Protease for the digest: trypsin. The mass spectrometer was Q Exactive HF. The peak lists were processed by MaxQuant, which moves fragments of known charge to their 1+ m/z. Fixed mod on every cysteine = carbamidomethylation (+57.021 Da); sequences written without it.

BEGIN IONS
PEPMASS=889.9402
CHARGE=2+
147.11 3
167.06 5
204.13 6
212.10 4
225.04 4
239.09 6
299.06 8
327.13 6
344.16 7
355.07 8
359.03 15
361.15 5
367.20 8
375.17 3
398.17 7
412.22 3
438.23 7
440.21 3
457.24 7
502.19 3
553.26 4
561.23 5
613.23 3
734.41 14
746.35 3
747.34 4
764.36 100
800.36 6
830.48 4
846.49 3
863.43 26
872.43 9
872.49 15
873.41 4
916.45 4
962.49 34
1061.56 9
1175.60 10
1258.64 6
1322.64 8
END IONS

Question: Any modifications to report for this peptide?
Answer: Yes, record oxidation on M6.

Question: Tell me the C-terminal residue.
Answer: K, lysine.

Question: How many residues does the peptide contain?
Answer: 17 amino acid residues.

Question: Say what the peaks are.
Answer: 147.11: y1 +K; 204.13: y2 +G; 367.20: y3 +Y; 438.23: y4 +A; 553.26: y5 +D; 764.36: y7 +PN; 863.43: y8 +V; 962.49: y9 +V; 1061.56: y10 +V; 1175.60: y11 +N; 1322.64: y12 +M[+15.9949]; 344.16: b4; 457.24: b5 +I; 916.45: b9; 746.35: y7-H2O; 747.34: y7-NH3; 1258.64: y12-CH4SO; 212.10: b3-H2O; 327.13: b4-NH3; 440.21: b5-NH3; 800.36: b8-NH3; 361.15: M[+15.9949]NV internal; 375.17: NIM[+15.9949] internal; 398.17: PNDA internal; 561.23: PNDAY internal

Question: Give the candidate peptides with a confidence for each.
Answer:
#1 GTANIM[+15.9949]NVVVPNDAYGK	99%

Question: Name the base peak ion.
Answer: mz=764.36; ion=y7; description=the last 7 residues (PNDAYGK), charge 1+

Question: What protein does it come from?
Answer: Calcineurin-like phosphoesterase domain-containing protein (NCAV_1594, A0A2K5ASY1), residues 37 to 53.

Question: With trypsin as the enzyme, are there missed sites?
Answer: None were missed.